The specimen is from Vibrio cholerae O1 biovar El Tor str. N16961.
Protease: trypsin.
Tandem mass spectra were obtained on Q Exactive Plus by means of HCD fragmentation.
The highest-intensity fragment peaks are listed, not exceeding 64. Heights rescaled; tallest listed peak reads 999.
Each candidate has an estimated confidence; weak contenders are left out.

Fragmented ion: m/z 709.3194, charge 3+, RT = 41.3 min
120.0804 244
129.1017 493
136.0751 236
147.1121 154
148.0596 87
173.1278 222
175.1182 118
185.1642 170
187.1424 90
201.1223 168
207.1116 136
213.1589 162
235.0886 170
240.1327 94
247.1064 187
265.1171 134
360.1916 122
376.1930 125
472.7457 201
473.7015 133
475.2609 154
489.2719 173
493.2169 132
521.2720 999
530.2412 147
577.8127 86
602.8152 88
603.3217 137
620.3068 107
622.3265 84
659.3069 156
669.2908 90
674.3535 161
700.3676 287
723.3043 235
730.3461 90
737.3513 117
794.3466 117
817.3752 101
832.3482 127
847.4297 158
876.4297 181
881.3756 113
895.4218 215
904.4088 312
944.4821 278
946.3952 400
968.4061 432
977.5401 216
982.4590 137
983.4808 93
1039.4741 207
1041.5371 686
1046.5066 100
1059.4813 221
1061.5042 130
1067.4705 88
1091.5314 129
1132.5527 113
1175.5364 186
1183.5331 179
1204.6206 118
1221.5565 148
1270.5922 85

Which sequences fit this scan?
TGHTSGAGYNLVSSATEGNM[+15.9949]R
Assignment confidence: 0.99

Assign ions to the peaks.
136.0751 -> imm(Y); 175.1182 -> y1; 473.7015 -> b10^2+; 493.2169 -> y4; 530.2412 -> b11^2+; 659.3069 -> y6-CH4SO; 669.2908 -> b8; 723.3043 -> y6; 730.3461 -> y7-CH4SO; 794.3466 -> y7; 817.3752 -> b17^2+; 832.3482 -> b9; 881.3756 -> y8; 904.4088 -> y9-CH4SO; 946.3952 -> b10; 968.4061 -> y9; 1059.4813 -> b11; 1067.4705 -> y10